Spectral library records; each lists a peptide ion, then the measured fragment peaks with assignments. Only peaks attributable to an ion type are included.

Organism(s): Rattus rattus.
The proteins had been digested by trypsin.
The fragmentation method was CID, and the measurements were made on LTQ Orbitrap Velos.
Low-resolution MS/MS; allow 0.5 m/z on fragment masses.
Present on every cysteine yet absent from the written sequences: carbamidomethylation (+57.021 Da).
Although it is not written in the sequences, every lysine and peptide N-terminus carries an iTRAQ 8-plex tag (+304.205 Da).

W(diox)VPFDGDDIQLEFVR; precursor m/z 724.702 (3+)
274.20 ... 133 y2
421.39 ... 916 y3
422.47 ... 98 y3 13C
523.35 ... 151 b1
524.53 ... 46 b1 13C
550.24 ... 999 y4
577.29 ... 87 b7^2
594.36 ... 49 a2
622.44 ... 858 b2
623.39 ... 158 b2 13C
663.46 ... 425 y5
664.59 ... 213 y5 13C
791.57 ... 496 y6
792.56 ... 124 y6 13C
866.60 ... 53 b4
981.63 ... 132 b5
999.66 ... 95 b14^2
1153.79 ... 75 b7
1250.63 ... 70 b8-H2O
1268.55 ... 152 b8
1269.64 ... 43 b8 13C
1381.75 ... 69 b9
1382.89 ... 62 b9 13C
Confidence in the match: 0.90